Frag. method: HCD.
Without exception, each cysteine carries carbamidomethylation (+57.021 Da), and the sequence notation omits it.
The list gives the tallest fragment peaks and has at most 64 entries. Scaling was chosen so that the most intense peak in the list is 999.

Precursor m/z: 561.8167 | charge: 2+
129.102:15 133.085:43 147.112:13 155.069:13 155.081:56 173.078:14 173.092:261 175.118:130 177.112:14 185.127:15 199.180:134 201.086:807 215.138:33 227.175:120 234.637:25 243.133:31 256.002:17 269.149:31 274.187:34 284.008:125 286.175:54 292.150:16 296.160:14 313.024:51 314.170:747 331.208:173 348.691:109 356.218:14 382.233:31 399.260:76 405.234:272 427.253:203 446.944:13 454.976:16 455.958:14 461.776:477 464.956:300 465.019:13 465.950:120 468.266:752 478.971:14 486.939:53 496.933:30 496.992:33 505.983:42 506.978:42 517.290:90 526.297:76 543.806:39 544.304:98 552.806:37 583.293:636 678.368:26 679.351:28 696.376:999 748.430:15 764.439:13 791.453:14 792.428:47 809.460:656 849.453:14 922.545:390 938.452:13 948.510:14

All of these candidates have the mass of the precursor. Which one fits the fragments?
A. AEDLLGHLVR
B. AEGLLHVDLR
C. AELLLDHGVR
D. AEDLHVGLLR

C fits best. The b and y ion matches total 8 for A, 6 for B, 18 for C and 6 for D.

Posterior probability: 99%
Peaks accounted for: {"a2": 173.09, "y1": 175.12, "internal LL-CO": 199.18, "b2": 201.09, "internal EL-CO": 215.14, "internal LL": 227.18, "internal EL": 243.13, "y2": 274.19, "a3": 286.18, "y5^2": 292.15, "b3-H2O": 296.16, "b3": 314.17, "y3": 331.21, "y6^2": 348.69, "internal ELL": 356.22, "a4": 399.26, "y7^2": 405.23, "b4": 427.25, "y8^2": 461.78, "y4": 468.27, "y9-H2O^2": 517.29, "y9^2": 526.30, "parent-H2O^2": 552.81, "y5": 583.29, "y6-H2O": 678.37, "y6-NH3": 679.35, "y6": 696.38, "y7-H2O": 791.45, "b7": 792.43, "y7": 809.46, "y8": 922.55, "b9": 948.51}